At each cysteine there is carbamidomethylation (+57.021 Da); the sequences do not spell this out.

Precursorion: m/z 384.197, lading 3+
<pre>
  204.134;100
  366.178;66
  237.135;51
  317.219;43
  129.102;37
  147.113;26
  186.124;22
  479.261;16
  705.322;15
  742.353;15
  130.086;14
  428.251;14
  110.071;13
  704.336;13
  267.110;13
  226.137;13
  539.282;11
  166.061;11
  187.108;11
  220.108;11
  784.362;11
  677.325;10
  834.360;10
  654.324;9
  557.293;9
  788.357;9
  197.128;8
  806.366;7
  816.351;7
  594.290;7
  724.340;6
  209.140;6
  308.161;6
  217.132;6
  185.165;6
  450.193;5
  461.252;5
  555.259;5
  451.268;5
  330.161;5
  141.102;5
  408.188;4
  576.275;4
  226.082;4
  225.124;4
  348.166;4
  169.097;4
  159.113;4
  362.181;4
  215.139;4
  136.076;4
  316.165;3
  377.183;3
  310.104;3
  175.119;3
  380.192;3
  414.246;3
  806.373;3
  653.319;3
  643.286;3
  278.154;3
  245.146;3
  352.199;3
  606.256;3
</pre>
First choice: VHELN[Ammonia-loss]EEIGK - moderate, 75% / anything else - very weak, 25%
Fragment annotation: 147.113 [y1], 204.134 [y2], 317.219 [y3], 159.113 [y3^2+], 237.135 [b2], 366.178 [b3], 479.261 [b4], 576.275 [b5], 705.322 [b6], 834.360 [b7], 129.102 [y1-H2O], 130.086 [y1-NH3], 186.124 [y2-H2O], 187.108 [y2-NH3], 428.251 [y4-H2O], 557.293 [y5-H2O], 348.166 [b3-H2O], 461.252 [b4-H2O], 816.351 [b7-H2O], 209.140 [a2], 451.268 [a4], 677.325 [a6], 806.366 [a7], 267.110 [int(HE)], 362.181 [int(HEL-H2O)], 380.192 [int(HEL)], 110.071 [immonium H]

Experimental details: Origin (species): Mus musculus. The sample: strain: GC-1 spermatogonial cell line; material: cell lysate; extract: anti-Flag immunoprecipitation, in-gel digest. The peptides result from digestion with trypsin. Acquired on Orbitrap Fusion Lumos. Fragment m/z values are singly charged equivalents where a charge could be assigned, and as recorded otherwise.